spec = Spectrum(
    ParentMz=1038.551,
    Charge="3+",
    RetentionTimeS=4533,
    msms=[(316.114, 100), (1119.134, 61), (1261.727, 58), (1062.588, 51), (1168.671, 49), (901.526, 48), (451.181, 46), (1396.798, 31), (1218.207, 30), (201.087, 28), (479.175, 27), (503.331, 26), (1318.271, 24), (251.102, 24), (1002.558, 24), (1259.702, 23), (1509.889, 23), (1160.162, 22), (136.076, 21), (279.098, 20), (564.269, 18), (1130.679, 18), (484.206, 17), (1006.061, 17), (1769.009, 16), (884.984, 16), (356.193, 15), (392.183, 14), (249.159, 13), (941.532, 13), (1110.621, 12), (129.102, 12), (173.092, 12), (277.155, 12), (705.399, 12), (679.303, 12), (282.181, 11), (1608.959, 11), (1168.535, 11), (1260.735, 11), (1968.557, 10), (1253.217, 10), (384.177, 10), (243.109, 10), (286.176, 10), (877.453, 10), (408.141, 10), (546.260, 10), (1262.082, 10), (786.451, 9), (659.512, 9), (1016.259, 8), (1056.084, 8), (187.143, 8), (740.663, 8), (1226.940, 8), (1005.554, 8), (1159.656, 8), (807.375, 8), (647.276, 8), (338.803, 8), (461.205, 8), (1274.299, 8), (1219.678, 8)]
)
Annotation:
ion	m/z
y1-H2O	129.10
immonium Y	136.08
a2	173.09
b2	201.09
int SVV	286.18
b3	316.11
int LNQ	356.19
int DYL	392.18
int EDY	408.14
b4	479.18
y4	503.33
b6	679.30
y6	705.40
y7-H2O	786.45
b8	877.45
y15^2	884.98
y8	901.53
y16^2	941.53
y9	1002.56
y17^2	1005.55
y17^2 13C	1006.06
y18^2	1062.59
y19-NH3^2	1110.62
y19^2	1119.13
y10	1130.68
y20-H2O^2	1159.66
y20^2	1168.67
y21^2	1218.21
y11	1259.70
Top hit: AEDYLSVVLNQLC(+57.02)VLHEKTPVSDRVTK
Probability: 90%
PTMs: carbamidomethylation on C13
Intensity explained: 57%
Bonds covered: 16 of 26
Organism: Homo sapiens
Observed mass: 3112.631 Da

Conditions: The sample was prepared from Homo sapiens. Conditions of this sample: clinical group: histologically normal; time: fetal; material: gut; extract: basic reversed-phase peptide fractionation; method: basic reversed-phase fractionation, LTQ Orbitrap Elite; fraction: 02. For these spectra the fragmentation method was HCD.